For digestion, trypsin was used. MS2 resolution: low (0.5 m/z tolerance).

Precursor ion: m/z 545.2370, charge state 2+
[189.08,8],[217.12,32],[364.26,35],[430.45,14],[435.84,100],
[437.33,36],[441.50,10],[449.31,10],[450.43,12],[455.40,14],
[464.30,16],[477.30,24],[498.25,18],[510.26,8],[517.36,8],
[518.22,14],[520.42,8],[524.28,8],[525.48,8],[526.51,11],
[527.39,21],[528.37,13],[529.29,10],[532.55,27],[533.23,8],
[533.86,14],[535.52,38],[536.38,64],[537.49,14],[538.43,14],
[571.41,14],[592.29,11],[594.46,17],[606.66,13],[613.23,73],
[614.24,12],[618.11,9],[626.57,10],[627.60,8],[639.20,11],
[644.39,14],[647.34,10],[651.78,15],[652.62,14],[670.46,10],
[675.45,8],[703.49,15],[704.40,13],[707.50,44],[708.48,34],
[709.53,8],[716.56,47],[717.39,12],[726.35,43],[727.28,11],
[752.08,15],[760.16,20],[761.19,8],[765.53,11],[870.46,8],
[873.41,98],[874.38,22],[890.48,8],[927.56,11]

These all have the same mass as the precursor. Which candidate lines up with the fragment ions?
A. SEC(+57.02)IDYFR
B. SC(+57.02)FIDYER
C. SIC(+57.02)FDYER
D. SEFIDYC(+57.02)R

D; SEFIDYC(+57.02)R. b and y ions that find a matching peak: 3 for A, 0 for B, 0 for C and 9 for D.

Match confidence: 98%
Fragment matches: 189.08 [a_2], 217.12 [b_2], 364.26 [b_3], 437.33 [y_6++], 449.31 [a_4], 477.30 [b_4], 498.25 [y_3], 536.38 [precursor-H2O++], 592.29 [b_5], 613.23 [y_4], 614.24 [y_4 iso1], 726.35 [y_5], 727.28 [y_5 iso1], 873.41 [y_6], 874.38 [y_6 iso1]